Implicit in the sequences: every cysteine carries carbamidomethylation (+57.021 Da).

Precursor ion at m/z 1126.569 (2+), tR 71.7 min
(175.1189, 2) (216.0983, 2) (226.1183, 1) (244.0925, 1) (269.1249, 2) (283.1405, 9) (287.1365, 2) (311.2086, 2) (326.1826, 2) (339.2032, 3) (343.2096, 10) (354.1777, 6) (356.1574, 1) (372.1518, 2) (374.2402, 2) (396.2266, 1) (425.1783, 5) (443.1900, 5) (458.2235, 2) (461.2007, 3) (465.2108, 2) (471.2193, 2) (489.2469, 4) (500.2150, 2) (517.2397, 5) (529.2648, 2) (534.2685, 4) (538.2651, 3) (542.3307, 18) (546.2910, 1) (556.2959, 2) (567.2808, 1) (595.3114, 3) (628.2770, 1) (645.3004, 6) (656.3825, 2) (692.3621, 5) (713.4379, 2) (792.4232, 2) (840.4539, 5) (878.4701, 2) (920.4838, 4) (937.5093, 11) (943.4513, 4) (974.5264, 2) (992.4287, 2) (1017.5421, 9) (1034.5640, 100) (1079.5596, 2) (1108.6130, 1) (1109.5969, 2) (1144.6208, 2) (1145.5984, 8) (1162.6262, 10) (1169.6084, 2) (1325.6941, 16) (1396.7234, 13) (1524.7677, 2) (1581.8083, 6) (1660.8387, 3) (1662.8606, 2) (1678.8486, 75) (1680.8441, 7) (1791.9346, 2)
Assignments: 175.1189: y1; 216.0983: internal-SAG; 226.1183: internal-QP; 244.0925: b3-H2O; 283.1405: internal-PGQ; 287.1365: internal-SAGA; 326.1826: y3-NH3; 339.2032: internal-GALP; 343.2096: y3; 354.1777: internal-PGQA; 372.1518: b5-H2O; 396.2266: internal-LPGQ; 443.1900: b6-H2O; 461.2007: b6; 517.2397: internal-PGQAY; 595.3114: internal-PPSLAE; 645.3004: internal-PGQAYQ; 656.3825: y6; 840.4539: y8; 920.4838: y9-NH3; 937.5093: y9; 1017.5421: y10-NH3; 1034.5640: y10; 1144.6208: y11-H2O; 1145.5984: y11-NH3; 1162.6262: y11; 1325.6941: y12; 1396.7234: y13; 1524.7677: y14; 1581.8083: y15; 1660.8387: y16-H2O; 1678.8486: y16; 1791.9346: y17
Best match: SSSAGALPGQAYQPPPSLAEPAR (prob. 0.99)
Modified residues: none
Chemical formula: C98H154N28O33
Monoisotopic mass: 2251.1233 Da
Intensity explained: 78%
Bond coverage: 13 of 22
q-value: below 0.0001

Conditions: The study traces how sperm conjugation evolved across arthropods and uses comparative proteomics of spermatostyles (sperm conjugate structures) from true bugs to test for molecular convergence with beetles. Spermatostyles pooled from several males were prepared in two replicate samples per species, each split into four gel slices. The sample: organism: Cuerna striata; material: spermatostyles (pooled from several males); extract: SDS-PAGE gel slice, in-gel tryptic digest; fraction: gel slice 2. Proteolytic enzyme: trypsin. Data acquired on Orbitrap Fusion Lumos.